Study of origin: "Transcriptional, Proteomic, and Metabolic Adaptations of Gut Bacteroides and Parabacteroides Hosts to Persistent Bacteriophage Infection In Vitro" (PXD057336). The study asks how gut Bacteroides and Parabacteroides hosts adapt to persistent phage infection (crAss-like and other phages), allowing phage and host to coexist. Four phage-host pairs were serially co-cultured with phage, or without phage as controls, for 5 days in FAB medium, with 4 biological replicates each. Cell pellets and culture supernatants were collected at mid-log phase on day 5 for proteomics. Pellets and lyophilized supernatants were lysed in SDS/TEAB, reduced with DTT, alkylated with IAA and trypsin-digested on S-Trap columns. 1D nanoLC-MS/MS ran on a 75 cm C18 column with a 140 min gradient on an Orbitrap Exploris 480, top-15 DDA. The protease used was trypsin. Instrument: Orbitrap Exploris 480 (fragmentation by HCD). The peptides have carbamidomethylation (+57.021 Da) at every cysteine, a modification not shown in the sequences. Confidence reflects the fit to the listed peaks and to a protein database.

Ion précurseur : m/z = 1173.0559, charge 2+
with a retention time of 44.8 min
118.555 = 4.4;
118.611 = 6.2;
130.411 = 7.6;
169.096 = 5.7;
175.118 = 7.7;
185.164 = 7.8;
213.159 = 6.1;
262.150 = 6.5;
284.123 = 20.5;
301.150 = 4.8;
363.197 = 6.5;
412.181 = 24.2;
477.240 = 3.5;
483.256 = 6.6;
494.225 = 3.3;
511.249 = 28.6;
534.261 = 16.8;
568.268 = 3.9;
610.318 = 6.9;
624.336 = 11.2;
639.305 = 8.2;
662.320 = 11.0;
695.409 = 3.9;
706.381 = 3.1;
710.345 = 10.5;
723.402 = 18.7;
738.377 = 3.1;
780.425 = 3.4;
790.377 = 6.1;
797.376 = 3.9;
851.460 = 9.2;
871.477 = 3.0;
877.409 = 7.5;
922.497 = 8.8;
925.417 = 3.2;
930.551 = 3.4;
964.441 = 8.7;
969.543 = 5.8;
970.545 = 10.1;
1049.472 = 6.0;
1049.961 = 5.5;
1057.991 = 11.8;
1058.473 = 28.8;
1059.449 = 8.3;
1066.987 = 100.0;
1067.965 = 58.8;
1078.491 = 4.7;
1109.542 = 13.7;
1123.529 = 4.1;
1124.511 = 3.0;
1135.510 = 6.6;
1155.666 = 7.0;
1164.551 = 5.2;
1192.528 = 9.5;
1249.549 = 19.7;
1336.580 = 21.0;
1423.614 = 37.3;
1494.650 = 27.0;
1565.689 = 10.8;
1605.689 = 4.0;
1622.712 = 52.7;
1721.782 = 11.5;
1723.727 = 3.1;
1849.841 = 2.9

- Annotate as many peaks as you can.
  y23^2 at 1066.987, y18 at 1622.712, y15 at 1423.614, y23-NH3^2 at 1058.473, internal PADQV at 511.249, y16 at 1494.650, internal PADQ at 412.181, y14 at 1336.580, internal PAD at 284.123, y13 at 1249.549, b7 at 723.402, y5 at 534.261, y19 at 1721.782, b6 at 624.336, y6 at 662.320, y17 at 1565.689, y12 at 1192.528, b9 at 851.460, b10 at 922.497, y9 at 964.441, a2 at 185.164, y1 at 175.118, y8 at 877.409, y11 at 1135.510, y2 at 262.150, y3 at 363.197, y7 at 790.377, b2 at 213.159, internal PA at 169.096, p-NH3^2 at 1164.551, y10 at 1078.491, y24^2 at 1123.529, y18-NH3 at 1605.689, a7 at 695.409, internal PADQVG at 568.268, y4 at 477.240, b8 at 780.425, y20^2 at 925.417, b7-NH3 at 706.381, y20 at 1849.841

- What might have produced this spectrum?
  #1 VLPADQVGAASSGGGNSSQQGNTSR, near certain, 99%

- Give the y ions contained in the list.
  y1, y2, y3, y4, y5, y6, y7, y8, y9, y10, y11, y12, y13, y14, y15, y16, y17, y18, y19, y20, y23 and y24.

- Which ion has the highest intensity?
  mz=1066.987; ion=y23^2; description=the last 23 residues (PADQVGAASSGGGNSSQQGNTSR), charge 2+

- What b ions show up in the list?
  b2, b6, b7, b8, b9 and b10.

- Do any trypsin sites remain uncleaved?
  No.